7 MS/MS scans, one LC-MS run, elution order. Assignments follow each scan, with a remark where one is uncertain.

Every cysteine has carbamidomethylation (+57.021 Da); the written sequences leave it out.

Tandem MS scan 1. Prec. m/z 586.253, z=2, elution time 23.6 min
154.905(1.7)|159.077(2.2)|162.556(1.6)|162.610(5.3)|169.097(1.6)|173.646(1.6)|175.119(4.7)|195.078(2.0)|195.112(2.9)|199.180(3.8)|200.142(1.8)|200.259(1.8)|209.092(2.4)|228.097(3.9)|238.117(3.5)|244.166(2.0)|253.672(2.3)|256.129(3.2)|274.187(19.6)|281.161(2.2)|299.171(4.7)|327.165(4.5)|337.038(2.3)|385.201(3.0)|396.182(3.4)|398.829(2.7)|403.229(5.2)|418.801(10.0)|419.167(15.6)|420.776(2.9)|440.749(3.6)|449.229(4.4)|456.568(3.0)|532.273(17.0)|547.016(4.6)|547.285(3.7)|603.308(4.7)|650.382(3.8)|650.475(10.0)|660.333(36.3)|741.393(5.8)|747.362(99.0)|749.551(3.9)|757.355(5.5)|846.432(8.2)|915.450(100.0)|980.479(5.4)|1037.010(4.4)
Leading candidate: ASS[Phospho]VSGAEEVR (prob. 98%)
Calculated mass: 1170.4918 Da
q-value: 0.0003
Stretches of unproven order: A1-S2
Fragment assignments:
  159.077 b(2)
  175.119 y(1)
  228.097 b(3)-H3PO4
  274.187 y(2)
  327.165 b(4)-H3PO4
  403.229 y(3)
  532.273 y(4)
  603.308 y(5)
  660.333 y(6)
  747.362 y(7)
  846.432 y(8)
  915.450 y(9)-H3PO4

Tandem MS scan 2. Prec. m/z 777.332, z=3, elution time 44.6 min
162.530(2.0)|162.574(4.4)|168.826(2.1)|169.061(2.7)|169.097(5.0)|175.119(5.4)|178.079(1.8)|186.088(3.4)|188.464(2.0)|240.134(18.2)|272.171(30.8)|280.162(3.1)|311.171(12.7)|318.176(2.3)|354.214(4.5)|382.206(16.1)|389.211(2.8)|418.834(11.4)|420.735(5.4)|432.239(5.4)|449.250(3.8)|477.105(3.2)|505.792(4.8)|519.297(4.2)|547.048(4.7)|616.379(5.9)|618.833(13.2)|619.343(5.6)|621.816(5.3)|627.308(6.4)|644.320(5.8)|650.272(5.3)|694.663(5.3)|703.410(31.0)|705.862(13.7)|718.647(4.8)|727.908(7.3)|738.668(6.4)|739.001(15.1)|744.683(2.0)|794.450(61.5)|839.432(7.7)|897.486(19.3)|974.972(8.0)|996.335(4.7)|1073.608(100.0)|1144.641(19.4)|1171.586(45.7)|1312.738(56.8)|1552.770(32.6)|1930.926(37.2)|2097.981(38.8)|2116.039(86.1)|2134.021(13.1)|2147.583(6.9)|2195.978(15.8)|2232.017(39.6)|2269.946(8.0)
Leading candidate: ANSS[Phospho]DSERS[Phospho]PELGHSTQVLR (prob. 35%); alternatively ANS[Phospho]SDSERS[Phospho]PELGHSTQVLR (prob. 30%); alternatively ANS[Phospho]SDS[Phospho]ERSPELGHSTQVLR (prob. 10%); alternatively ANSS[Phospho]DS[Phospho]ERSPELGHSTQVLR (prob. 10%); alternatively anything else (prob. 15%)
Fragment assignments under the best match:
  169.061 b(2)-NH3
  175.119 y(1)
  186.088 b(2)
  420.735 y(7) 2+
  449.250 y(8) 2+
  505.792 y(9) 2+
  616.379 y(5)
  618.833 y(11) 2+
  703.410 y(6)
  744.683 p-H3PO4 3+
  839.432 y(15)-H3PO4 2+
  897.486 y(8)
  996.335 b(9)-H3PO4

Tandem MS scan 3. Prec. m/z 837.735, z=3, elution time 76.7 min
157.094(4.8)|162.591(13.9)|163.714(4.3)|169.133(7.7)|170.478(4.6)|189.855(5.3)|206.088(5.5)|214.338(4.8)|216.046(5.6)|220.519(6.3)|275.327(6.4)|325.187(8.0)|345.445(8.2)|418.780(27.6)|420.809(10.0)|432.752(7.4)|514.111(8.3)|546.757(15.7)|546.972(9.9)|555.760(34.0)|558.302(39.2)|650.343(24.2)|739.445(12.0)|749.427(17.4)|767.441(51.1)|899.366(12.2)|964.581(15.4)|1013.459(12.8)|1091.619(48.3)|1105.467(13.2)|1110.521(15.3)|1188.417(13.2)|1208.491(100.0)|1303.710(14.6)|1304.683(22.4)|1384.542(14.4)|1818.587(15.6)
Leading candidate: ESVRVPVPVQPDPPDSSS[Phospho]PASQR (prob. 65%); alternatively ESVRVPVPVQPDPPDS[Phospho]SSPASQR (prob. 15%); alternatively ESVRVPVPVQPDPPDSS[Phospho]SPASQR (prob. 10%)
Fragment assignments under the best match:
  325.187 internal-PVQ
  432.752 b(8) 2+
  555.760 y(11)-H3PO4 2+
  558.302 y(5)
  739.445 a(7)
  749.427 b(7)-H2O
  767.441 b(7)
  899.366 y(8)
  1013.459 y(10)-H3PO4
  1091.619 b(10)
  1110.521 y(11)-H3PO4
  1208.491 y(11)
  1303.710 b(12)

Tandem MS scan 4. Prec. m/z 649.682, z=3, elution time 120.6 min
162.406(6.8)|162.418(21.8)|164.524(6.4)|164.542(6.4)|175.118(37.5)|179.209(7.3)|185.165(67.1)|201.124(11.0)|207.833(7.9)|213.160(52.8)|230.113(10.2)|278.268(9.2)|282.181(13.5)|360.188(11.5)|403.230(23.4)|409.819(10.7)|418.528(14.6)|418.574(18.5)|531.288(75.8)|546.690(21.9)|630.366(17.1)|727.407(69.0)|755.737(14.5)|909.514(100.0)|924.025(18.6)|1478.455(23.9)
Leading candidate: VLISVATQQIS[Phospho]PVQIDR (prob. 90%)
Calculated mass: 1946.0238 Da
Stretches of unproven order: V1-L2, I3-S11, P12-V13, I15-D16
Fragment assignments:
  175.118 y(1)
  185.165 a(2)
  201.124 internal-IS
  213.160 b(2)
  230.113 internal-TQ
  403.230 y(3)
  531.288 y(4)
  727.407 y(6)
  909.514 y(8)-H3PO4

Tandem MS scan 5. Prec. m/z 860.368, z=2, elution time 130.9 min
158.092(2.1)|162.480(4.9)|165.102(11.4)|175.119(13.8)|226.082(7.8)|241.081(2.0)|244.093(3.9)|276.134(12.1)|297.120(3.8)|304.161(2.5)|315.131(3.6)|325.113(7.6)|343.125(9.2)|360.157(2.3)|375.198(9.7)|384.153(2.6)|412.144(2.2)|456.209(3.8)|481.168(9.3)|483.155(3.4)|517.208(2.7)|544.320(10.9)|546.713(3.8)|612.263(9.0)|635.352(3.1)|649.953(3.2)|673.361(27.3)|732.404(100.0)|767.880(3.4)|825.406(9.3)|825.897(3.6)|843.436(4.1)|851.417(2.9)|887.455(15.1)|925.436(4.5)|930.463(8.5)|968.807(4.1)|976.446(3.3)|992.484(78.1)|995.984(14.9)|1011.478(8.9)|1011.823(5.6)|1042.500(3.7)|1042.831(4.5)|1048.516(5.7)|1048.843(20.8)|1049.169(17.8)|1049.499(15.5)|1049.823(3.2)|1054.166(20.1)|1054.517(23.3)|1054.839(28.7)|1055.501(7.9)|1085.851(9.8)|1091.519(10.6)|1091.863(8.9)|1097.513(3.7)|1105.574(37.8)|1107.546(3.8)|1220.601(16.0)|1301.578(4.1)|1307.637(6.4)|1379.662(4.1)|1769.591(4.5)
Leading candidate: SSS[Phospho]ASDIMEPFIAER (prob. 40%); alternatively S[Phospho]SSASDIMEPFIAER (prob. 35%); alternatively SS[Phospho]SASDIMEPFIAER (prob. 20%)
Fragment assignments under the best match:
  158.092 y(1)-NH3
  175.119 y(1)
  244.093 b(3)-H3PO4
  304.161 y(2)
  315.131 b(4)-H3PO4
  360.157 internal-DIM
  375.198 y(3)
  635.352 y(5)
  732.404 y(6)
  843.436 y(7)-H2O
  992.484 y(8)
  1105.574 y(9)
  1220.601 y(10)
  1307.637 y(11)

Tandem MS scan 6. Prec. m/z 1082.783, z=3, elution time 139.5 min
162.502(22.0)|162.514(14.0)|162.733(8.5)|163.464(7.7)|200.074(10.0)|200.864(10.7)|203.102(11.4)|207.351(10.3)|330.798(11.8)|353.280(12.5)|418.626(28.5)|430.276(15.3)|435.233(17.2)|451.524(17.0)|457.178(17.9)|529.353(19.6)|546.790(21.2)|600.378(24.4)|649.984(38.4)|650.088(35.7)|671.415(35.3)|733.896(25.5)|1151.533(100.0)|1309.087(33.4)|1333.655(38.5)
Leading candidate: TEDGEWEWSDDELDEES[Phospho]EEGKAAVAALR (prob. 40%); alternatively TEDGEWEWS[Phospho]DDELDEESEEGKAAVAALR (prob. 20%); alternatively anything else (prob. 40%)
Fragment assignments under the best match:
  203.102 a(2)
  430.276 y(4)
  529.353 y(5)
  600.378 y(6)
  671.415 y(7)
  1151.533 y(21)-H3PO4 2+
  1309.087 y(23)-H3PO4 2+

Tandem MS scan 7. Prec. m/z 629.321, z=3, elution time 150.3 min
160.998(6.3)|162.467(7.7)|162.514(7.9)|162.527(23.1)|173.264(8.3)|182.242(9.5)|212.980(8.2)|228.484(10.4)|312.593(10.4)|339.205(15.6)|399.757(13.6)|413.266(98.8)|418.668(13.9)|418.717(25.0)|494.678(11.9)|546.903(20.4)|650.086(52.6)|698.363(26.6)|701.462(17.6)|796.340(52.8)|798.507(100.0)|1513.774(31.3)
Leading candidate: RLS[Phospho]EVMYEPLQLLSK (prob. 60%); alternatively anything else (prob. 40%)
Fragment assignments:
  339.205 internal-PLQ
  399.757 y(7) 2+
  698.363 b(6)-H3PO4
  701.462 y(6)
  796.340 b(6)
  798.507 y(7)

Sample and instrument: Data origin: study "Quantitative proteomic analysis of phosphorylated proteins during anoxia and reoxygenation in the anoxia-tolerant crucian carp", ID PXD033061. Sample source (organism): Carassius carassius. Conditions of this sample: material: brain; extract: phosphopeptides (TiO2 enrichment). Protease: trypsin. Note that the instrument was Q Exactive.